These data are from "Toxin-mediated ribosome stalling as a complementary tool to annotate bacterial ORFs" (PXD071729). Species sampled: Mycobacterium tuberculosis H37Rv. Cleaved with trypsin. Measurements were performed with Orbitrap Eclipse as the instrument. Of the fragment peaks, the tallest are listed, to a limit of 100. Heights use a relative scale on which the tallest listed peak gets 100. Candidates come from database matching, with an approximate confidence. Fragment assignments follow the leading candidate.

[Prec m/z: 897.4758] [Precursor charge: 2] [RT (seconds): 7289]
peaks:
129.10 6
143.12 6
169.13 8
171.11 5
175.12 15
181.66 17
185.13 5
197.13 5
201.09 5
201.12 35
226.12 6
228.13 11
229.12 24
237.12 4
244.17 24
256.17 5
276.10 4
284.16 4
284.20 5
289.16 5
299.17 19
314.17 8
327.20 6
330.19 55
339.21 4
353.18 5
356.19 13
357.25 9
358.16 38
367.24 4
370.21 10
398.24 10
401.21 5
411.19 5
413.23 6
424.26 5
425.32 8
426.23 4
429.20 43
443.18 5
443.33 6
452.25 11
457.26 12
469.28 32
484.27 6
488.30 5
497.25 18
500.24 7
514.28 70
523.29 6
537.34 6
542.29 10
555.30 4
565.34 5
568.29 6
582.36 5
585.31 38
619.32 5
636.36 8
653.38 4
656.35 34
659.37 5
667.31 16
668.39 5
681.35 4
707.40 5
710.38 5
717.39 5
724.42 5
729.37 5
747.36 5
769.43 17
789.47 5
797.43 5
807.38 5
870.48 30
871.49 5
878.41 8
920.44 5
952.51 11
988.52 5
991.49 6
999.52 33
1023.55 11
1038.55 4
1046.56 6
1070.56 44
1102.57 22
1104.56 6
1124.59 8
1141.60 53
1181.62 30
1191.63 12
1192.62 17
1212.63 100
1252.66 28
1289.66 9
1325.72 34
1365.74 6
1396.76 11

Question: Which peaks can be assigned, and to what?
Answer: 244.17 = y_2 | 357.25 = y_3 | 488.30 = y_4 | 789.47 = y_7 | 952.51 = y_8 | 1023.55 = y_9 | 1124.59 = y_10 | 1181.62 = y_11 | 1252.66 = y_12 | 1365.74 = y_13 | 229.12 = b_2 | 358.16 = b_3 | 429.20 = b_4 | 542.29 = b_5 | 129.10 = y_1-H2O | 710.38 = y_14-NH3^2 | 411.19 = b_4-H2O | 201.12 = a_2 | 256.17 = ALA internal | 314.17 = LEA internal

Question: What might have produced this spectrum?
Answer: DLEALAGTAYTTVMLPK - 0.99
Likely interfering peptide: AVLNAIAAAETLAAPGANR/2 at m/z 897.50, with 171.11 = b_2 | 175.12 = y_1 | 284.20 = b_3 | 289.16 = y_2 | 398.24 = b_4 | 469.28 = b_5 | 514.28 = y_5 | 582.36 = b_6 | 585.31 = y_6 | 656.35 = y_7 | 769.43 = y_8 | 870.48 = y_9 | 999.52 = y_10 | 1070.56 = y_11 | 1141.60 = y_12 | 1212.63 = y_13 | 1325.72 = y_14 | 1396.76 = y_15